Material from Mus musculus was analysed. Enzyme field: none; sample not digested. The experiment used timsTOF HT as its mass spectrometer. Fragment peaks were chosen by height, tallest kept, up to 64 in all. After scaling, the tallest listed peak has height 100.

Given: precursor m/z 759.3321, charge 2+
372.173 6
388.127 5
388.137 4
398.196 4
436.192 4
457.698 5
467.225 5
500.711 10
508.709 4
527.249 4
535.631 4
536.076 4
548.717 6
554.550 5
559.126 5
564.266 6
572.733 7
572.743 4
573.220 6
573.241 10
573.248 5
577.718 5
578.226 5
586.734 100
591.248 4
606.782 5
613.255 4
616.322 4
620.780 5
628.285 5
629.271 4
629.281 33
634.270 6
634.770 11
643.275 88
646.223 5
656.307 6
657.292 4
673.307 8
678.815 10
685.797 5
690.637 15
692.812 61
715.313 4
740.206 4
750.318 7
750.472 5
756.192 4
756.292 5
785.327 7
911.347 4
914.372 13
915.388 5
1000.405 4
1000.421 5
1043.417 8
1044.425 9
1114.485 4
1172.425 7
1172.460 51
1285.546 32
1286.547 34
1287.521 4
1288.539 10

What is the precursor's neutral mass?
From (m/z − 1.00728) × 2 we get 1516.650 Da.

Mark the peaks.
y11^2 at 673.307, b4 at 398.196, b5 +E at 527.249, b7 +EE at 785.327, b8 +E at 914.372, b8^2 at 457.698, b9 +E at 1043.417, b10 +E at 1172.460, b10^2 at 586.734, b11 +L at 1285.546, b11^2 at 643.275, b12^2 +V at 692.812, y6-H2O at 715.313, b10-H2O^2 at 577.718, b10-NH3^2 at 578.226, b11-H2O^2 at 634.270, b11-NH3^2 at 634.770, precursor-H2O^2 at 750.318, internal EEE at 388.137, b9 isotope at 1044.425, b11 isotope at 1286.547

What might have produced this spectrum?
* GDPKEEEEEELVD: 99%